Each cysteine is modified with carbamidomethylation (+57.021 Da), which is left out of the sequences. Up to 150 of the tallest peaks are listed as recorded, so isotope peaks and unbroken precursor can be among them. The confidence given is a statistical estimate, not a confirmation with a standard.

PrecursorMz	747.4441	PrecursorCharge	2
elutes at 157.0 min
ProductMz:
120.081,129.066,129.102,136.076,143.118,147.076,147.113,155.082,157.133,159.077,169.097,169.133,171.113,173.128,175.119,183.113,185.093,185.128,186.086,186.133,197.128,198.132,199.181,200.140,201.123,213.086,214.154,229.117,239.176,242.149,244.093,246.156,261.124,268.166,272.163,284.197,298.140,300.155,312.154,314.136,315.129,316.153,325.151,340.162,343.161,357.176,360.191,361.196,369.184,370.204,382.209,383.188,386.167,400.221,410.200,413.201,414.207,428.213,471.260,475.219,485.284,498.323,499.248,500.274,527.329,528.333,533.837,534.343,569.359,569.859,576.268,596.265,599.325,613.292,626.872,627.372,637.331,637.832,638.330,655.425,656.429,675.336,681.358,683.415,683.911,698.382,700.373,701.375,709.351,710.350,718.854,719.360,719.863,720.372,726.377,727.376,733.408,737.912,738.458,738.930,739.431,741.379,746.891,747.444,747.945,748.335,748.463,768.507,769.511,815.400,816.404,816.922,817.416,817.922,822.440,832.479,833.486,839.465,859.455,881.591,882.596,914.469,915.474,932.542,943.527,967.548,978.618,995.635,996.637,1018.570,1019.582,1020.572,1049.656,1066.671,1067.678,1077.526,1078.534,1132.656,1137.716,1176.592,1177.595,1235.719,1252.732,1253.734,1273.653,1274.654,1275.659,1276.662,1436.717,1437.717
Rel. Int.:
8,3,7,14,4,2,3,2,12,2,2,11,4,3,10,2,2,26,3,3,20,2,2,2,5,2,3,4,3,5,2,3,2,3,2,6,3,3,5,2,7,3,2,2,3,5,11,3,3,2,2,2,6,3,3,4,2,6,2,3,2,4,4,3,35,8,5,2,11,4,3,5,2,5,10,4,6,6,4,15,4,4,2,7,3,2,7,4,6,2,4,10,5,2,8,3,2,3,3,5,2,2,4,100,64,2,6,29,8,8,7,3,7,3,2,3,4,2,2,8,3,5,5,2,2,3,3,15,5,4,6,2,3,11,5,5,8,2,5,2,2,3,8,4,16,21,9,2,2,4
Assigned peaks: y1 (175.119), y2 (246.156), y5 (527.329), y6 (655.425), y7 (768.507), y8 (881.591), y9 (995.635), y9^2 (498.323), y10 (1066.671), y10^2 (533.837), y11 (1137.716), y11^2 (569.359), y12 (1252.732), y12^2 (626.872), y13^2 (683.415), b2 (129.066), b3 (242.149), b4 (357.176), b5 (428.213), b6 (499.248), b7 (613.292), b8 (726.377), b9 (839.465), b10 (967.548), y9-NH3 (978.618), y10-NH3 (1049.656), y12-NH3 (1235.719), b5-H2O (410.200), b7-NH3 (596.265), b8-NH3 (709.351), b9-NH3 (822.440), a3 (214.154), a5 (400.221), a8 (698.382), precursor-NH3^2 (738.930), precursor^2 (747.444), int. AI-CO (157.133), int. PA (169.097), int. AI (185.128), int. AN (186.086), int. ID-CO (201.123), int. ID (229.117), int. AID (300.155), int. AI iso1 (186.133), y5 iso1 (528.333), y10^2 iso1 (534.343), y11^2 iso1 (569.859), y12^2 iso1 (627.372), y6 iso1 (656.429), y13^2 iso1 (683.911), b8-NH3 iso1 (710.350), b8 iso1 (727.376), precursor-NH3^2 iso1 (739.431), precursor^2 iso1 (747.945), y7 iso1 (769.511), y8 iso1 (882.596), y9 iso1 (996.637), y10 iso1 (1067.678), y12 iso1 (1253.734)
Peptide call: GAIDAANILKPALAR 99%
Chemical formula: C66H116N20O19 | Precursor mass error: +0.7 ppm | Explained intensity: 57% | Bond coverage: 11 of 14 | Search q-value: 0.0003 | Observed mass: 1492.874 Da | Residues whose order the peaks leave open: G1-A2, P11-L13

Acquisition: Digestion enzyme: trypsin. Measured on Q Exactive (HCD).